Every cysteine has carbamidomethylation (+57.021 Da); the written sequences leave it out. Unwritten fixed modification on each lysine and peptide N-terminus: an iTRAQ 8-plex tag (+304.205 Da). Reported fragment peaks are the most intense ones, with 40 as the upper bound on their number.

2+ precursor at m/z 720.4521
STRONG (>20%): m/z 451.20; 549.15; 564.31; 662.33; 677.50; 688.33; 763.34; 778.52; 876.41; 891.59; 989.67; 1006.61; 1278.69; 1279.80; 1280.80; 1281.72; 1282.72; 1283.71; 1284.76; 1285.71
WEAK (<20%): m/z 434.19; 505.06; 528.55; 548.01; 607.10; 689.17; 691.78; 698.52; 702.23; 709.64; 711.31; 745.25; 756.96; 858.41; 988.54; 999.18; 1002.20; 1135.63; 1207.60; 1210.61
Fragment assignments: y1 +K = 451.20; y2 +L = 564.31; y3 +L = 677.50; y4 +T = 778.52; y5 +I = 891.59; y6 +D = 1006.61; b1 +E = 434.19; b2 +D = 549.15; b3 +I = 662.33; b4 +T = 763.34; b5 +L = 876.41; b6 +L = 989.67; y6-H2O = 988.54; b4-H2O = 745.25; b5-H2O = 858.41; parent-H2O++ = 711.31
Possible peptides:
#1 EDITLLK (confidence 99%)
Modified residues: only the fixed ones
Monoisotopic mass: 1438.8857 Da
Matched intensity: 53%
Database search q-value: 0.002
Observed mass: 1438.890 Da
Order not shown by the fragments: none

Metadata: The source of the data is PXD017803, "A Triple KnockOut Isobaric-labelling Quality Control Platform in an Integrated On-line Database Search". The sample derives from Saccharomyces cerevisiae. The peptides come from proteins digested with trypsin. Fragmentation: CID. Fragment tolerance: 0.5 m/z.